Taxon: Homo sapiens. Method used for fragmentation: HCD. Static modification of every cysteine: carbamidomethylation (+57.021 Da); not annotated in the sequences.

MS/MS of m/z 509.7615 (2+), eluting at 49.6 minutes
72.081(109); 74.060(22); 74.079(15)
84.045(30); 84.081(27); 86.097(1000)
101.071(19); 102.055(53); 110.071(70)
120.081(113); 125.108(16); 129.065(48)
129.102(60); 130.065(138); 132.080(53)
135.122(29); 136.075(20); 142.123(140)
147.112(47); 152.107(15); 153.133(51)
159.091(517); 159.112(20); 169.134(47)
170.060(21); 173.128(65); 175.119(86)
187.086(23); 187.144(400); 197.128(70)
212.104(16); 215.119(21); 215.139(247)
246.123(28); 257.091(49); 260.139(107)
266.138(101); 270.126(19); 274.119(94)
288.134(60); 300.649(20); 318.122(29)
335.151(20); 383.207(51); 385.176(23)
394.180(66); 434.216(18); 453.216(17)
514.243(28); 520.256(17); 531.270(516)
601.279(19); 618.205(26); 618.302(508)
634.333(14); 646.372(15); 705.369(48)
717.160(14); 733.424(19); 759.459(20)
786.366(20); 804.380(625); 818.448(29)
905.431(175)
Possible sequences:
1. ITWSPVCR	0.99
Molecular formula: C45H71N13O12S | Precursor mass error: +1.8 ppm | Cleavages seen: 7 of 7 | Residues the ladder does not order: none
Annotation: 86.097 [L/I immonium] | 804.380 [y(6)] | 159.091 [W immonium] | 531.270 [y(4)] | 618.302 [y(5)] | 187.144 [a(2)] | 215.139 [b(2)] | 905.431 [y(7)] | 72.081 [V immonium] | 260.139 [internal TW-CO] | 266.138 [y(4)(2+)] | 274.119 [internal WS] | 175.119 [y(1)] | 197.128 [b(2)-H2O] | 394.180 [y(6)-NH3(2+)] | 288.134 [internal TW] | 383.207 [b(3)-H2O] | 318.122 [y(2)-NH3] | 514.243 [y(4)-NH3] | 246.123 [internal WS-CO] | 74.060 [T immonium] | 786.366 [y(6)-H2O] | 335.151 [y(2)] | 300.649 [y(5)-H2O(2+)] | 601.279 [y(5)-NH3] | 434.216 [y(3)] | 453.216 [y(7)(2+)]